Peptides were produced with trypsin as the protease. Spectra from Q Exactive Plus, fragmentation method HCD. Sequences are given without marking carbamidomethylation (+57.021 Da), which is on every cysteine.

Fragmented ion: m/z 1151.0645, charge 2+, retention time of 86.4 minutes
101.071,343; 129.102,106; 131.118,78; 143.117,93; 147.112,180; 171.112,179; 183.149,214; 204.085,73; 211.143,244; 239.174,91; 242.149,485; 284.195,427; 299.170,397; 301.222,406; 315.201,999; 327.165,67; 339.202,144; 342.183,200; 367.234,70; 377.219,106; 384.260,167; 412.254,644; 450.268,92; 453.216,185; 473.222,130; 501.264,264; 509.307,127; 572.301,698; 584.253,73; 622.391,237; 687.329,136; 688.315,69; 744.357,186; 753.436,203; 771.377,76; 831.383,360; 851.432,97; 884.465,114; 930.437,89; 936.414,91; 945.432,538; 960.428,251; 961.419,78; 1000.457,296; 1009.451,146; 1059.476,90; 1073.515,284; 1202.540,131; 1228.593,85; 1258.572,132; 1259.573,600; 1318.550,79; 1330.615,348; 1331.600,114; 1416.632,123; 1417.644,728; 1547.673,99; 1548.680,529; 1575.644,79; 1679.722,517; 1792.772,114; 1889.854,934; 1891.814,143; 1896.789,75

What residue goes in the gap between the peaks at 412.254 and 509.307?
The separation is 97.053, consistent with proline (P) at residue mass 97.053.

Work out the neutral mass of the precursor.
First m/z − 1.00728, then × 2: 2300.114 Da.

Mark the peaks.
y1 +K (147.112), y3 +PA (315.201), y5 +GE (501.264), y6 +A (572.301), y7 +N(deam) (687.329), y8 +G (744.357), y9 +S (831.383), y10 +E (960.428), y11 +L (1073.515), y12 +E (1202.540), y13 +G (1259.573), y14 +A (1330.615), y15 +S (1417.644), y16 +M (1548.680), y17 +M (1679.722), y19 +PI (1889.854), y19++ (945.432), y20++ +Q (1009.451), b2 +LG (171.112), b3 +I (284.195), b4 +Q (412.254), b5 +P (509.307), b6 +I (622.391), b7 +M (753.436), b8 +M (884.465), b12 (1228.593), y1-H2O (129.102), y19-H2O++ (936.414), y20-H2O++ (1000.457), a2 (143.117), a4 (384.260), int PI-CO (183.149), int PI (211.143), int IQ (242.149), int GIQ (299.170), int IQP (339.202), int PIM (342.183), int PIMM (473.222), imm(Q) (101.071)

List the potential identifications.
LGIQPIMMSAGELESGN(deam)AGEPAK (prob. 0.99)